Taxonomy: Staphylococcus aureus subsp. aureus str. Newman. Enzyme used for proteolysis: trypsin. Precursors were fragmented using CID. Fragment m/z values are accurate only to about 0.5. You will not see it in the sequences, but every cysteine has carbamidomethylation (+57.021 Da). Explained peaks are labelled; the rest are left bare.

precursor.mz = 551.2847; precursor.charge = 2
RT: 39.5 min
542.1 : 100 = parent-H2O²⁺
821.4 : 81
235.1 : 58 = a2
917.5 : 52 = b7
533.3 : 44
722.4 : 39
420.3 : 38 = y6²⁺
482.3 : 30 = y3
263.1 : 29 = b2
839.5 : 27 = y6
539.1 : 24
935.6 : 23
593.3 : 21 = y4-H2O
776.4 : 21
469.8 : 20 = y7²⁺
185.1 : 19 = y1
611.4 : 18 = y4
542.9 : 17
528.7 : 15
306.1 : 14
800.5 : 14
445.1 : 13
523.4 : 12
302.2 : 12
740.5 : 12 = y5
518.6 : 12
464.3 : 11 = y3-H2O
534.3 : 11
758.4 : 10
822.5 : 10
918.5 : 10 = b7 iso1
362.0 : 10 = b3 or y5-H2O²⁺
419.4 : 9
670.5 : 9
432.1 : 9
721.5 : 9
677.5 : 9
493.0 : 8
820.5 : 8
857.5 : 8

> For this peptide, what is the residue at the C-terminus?
R (arginine).

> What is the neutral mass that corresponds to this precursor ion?
Mass (neutral) 1100.555 Da, computed as (m/z − 1.00728) × 2.

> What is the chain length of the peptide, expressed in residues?
8 residues long.

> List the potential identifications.
  YVVEEMR[+10.0083]R[+10.0083] - 99%

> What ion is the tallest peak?
m/z 542.1 is assigned as parent-H2O²⁺, that is, the whole peptide after loss of water.

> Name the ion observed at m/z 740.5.
You are looking at y5 at m/z 740.5, which corresponds to the last 5 residues (EEMRR), charge 1+.

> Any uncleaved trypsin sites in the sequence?
Count: 0.